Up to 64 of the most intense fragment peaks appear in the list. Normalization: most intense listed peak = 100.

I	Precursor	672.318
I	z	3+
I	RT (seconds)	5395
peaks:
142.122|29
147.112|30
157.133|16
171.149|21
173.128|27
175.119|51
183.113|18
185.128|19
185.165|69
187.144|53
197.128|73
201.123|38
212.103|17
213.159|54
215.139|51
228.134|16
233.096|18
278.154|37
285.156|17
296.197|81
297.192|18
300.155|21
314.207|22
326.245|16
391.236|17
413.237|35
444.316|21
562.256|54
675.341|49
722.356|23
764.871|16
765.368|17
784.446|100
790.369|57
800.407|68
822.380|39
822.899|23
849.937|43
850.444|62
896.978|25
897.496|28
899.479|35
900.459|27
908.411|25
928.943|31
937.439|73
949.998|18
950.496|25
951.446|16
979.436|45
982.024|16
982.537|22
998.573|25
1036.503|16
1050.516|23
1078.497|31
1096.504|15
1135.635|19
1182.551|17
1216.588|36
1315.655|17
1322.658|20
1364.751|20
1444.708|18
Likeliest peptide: GTGGVDTAAVGAVFDISNADR, carrying a sodium ion in place of a proton (+21.982 Da) at an undetermined site - toss-up, 40%
Measured neutral mass: 2013.932 Da
Explained peaks: {"175.119": "y_1", "228.134": "int. AVG", "562.256": "y_5", "675.341": "y_6", "790.369": "y_7", "822.380": "y_16 2+", "908.411": "b_11", "928.943": "y_19 2+", "937.439": "y_8", "951.446": "a_12", "979.436": "b_12", "1036.503": "y_9", "1050.516": "a_13", "1078.497": "b_13"}

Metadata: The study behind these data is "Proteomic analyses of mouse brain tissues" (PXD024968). The sample is from Mus musculus. Protease used: trypsin. Note that the data were acquired on Q Exactive HF with HCD fragmentation.